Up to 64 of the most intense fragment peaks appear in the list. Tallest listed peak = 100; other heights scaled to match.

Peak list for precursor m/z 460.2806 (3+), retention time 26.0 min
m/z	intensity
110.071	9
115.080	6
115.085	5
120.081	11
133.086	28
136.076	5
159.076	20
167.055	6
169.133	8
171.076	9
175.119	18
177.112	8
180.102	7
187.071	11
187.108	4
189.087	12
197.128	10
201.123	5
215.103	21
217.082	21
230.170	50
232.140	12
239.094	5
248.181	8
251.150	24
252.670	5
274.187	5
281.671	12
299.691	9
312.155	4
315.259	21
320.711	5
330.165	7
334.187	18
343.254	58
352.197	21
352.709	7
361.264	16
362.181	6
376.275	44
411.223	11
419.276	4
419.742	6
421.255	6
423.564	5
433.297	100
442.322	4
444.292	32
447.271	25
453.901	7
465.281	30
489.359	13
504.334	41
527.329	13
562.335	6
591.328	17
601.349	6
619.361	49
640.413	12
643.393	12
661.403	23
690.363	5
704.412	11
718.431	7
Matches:
1. LHTIPVVDAGK[+229.1629], 99%
Mods: a TMT 6/10/11-plex tag on K11 | Chemical formula: C60[13C]4H108N15[15N]O17 | Mass error: +1.2 ppm | Protein: CBS domain-containing protein (DQK91_06750, A0A6P1ZIB9) | Position in protein: 123-133 | Species: Oceanidesulfovibrio marinus | Neutral mass: 1377.820 Da
Fragment assignments:
- 376.28: y1
- 433.30: y2
- 504.33: y3
- 252.67: y3++
- 619.36: y4
- 718.43: y5
- 251.15: b2
- 352.20: b3
- 465.28: b4
- 562.34: b5
- 281.67: b5++
- 661.40: b6
- 601.35: y4-H2O
- 334.19: b3-H2O
- 447.27: b4-H2O
- 643.39: b6-H2O
- 159.08: internal-DA-CO
- 169.13: internal-PV-CO
- 187.07: internal-DA
- 187.11: internal-VD-CO
- 197.13: internal-PV
- 215.10: internal-VD
- 411.22: internal-PVVD
- 110.07: immonium H
- 230.17: whole tag

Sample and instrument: The sample analysed here came from Oceanidesulfovibrio marinus. The sample: run type: fraction series; strain: CS1; material: cells. Proteolysis was carried out with trypsin. Tandem mass spectra were obtained on Q Exactive Plus by means of HCD fragmentation.